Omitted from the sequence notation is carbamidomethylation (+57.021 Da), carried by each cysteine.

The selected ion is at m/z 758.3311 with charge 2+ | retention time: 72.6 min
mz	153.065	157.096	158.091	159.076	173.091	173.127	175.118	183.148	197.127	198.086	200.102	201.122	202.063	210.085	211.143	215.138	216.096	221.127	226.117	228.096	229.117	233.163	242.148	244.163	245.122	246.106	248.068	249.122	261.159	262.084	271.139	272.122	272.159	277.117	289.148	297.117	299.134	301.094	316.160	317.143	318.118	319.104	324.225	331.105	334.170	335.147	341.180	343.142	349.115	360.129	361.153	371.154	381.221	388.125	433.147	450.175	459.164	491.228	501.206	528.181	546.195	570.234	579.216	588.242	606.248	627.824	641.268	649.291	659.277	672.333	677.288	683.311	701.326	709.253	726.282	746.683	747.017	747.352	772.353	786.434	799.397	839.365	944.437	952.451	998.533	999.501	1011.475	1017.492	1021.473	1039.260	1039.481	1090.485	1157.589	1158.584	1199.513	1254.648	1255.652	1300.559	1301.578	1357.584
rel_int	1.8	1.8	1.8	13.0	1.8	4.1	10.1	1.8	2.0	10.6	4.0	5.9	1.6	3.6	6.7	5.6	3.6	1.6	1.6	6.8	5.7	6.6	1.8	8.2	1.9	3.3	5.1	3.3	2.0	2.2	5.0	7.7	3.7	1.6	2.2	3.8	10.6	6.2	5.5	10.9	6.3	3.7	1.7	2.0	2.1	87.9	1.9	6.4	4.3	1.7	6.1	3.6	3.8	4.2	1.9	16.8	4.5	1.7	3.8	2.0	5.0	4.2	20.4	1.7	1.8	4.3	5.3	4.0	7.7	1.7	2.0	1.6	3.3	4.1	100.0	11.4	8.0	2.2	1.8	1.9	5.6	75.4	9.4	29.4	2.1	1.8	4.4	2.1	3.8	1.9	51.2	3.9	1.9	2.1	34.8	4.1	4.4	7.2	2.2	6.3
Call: ASGTCSLIFEDCR - 99%
PTMs: only the fixed ones | Molecular formula: C61H98N18O23S2 | Error: -1.1 ppm | Bond coverage: 11 of 12 | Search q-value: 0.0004 | Neutral mass: 1514.648 Da
Ion assignments:
ion	m/z
y1-NH3	158.091
b2	159.076
int(SL-CO)	173.127
y1	175.118
b3-H2O	198.086
int(SL)	201.122
b3	216.096
int(SGT-H2O)	228.096
int(IF-CO)	233.163
int(SGT)	246.106
int(CS)	248.068
int(FE-CO)	249.122
int(IF)	261.159
int(TC)	262.084
int(FE)	277.117
a4	289.148
b4-H2O	299.134
int(GTC-H2O)	301.094
b4	317.143
y2-NH3	318.118
int(GTC)	319.104
int(TCS-H2O)	331.105
y2	335.147
int(CSL-H2O)	343.142
int(TCS)	349.115
int(CSL)	361.153
y3-NH3	433.147
y3	450.175
b5-H2O	459.164
b6-H2O	546.195
y4	579.216
a7	649.291
b7-H2O	659.277
b7	677.288
y5-NH3	709.253
y5	726.282
y6	839.365
y7	952.451
y8-H2O	1021.473
y8	1039.481
y9	1199.513
y10	1300.559
y11	1357.584

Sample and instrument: Protease: trypsin. The data come from Q Exactive.